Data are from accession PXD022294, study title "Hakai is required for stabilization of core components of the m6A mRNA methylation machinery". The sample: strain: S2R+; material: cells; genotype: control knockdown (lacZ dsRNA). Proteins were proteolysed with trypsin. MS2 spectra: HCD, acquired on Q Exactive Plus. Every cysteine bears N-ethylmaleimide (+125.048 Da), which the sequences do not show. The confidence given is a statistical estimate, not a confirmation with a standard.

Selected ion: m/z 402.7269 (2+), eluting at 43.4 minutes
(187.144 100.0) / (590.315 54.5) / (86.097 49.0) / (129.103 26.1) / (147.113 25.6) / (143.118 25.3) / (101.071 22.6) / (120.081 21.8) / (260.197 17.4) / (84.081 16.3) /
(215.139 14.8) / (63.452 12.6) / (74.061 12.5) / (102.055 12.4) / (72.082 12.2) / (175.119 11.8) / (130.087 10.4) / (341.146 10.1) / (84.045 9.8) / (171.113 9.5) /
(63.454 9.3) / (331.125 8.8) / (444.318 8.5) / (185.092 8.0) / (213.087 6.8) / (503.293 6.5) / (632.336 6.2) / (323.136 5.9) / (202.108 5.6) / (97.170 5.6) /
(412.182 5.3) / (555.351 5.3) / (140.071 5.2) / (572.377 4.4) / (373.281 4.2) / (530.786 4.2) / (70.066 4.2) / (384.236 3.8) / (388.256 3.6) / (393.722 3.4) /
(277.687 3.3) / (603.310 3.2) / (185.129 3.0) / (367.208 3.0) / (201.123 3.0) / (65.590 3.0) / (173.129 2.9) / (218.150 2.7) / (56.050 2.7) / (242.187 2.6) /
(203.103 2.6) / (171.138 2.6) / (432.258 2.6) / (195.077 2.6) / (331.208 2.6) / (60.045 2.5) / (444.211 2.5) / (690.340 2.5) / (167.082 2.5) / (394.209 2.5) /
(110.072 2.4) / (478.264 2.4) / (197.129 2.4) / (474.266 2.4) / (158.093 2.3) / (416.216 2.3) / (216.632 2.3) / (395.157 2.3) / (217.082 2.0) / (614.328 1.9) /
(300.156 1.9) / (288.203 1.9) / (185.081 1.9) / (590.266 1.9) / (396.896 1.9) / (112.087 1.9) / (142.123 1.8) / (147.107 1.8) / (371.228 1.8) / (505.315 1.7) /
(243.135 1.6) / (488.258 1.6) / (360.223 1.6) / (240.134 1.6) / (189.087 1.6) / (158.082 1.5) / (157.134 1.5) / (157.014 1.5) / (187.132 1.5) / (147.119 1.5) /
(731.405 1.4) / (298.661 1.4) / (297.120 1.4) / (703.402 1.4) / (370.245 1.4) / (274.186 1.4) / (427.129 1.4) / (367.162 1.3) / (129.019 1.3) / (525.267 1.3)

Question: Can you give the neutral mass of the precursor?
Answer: Neutral mass = 2 × (m/z − 1.00728) = 803.439 Da.

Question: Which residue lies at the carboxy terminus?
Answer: K, that is, lysine.

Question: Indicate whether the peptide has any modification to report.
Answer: No modification to report.

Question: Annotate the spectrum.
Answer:
a2	187.144
y5	590.315
L/I immonium	86.097
y1-18	129.103
y1	147.113
y2	260.197
K-17 immonium	84.081
b2	215.139
a1	74.061
E immonium	102.055
y1-17	130.087
E-18 immonium	84.045
int SNE	331.125
parent-18^2	393.722
int LS	201.123
int LS-28	173.129
y2-18	242.187
S immonium	60.045
int LSNE	444.211
b2-18	197.129
b4	416.216
y3-18	371.228
int EL	243.135
y6	703.402

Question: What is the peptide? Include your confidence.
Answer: TLSNELK
Confidence: 0.95
Other contenders: none

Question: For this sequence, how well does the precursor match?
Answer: By calculation the m/z is 402.7267, which means an error of +0.5 ppm.

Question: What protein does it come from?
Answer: Muscle-specific protein 300 kDa (Msp300, M9MRD1), residues 6365 to 6371.

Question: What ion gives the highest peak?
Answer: For m/z 187.144, the assignment is a2: the first 2 residues (TL), charge 1+, minus CO.

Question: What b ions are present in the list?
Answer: b2 and b4.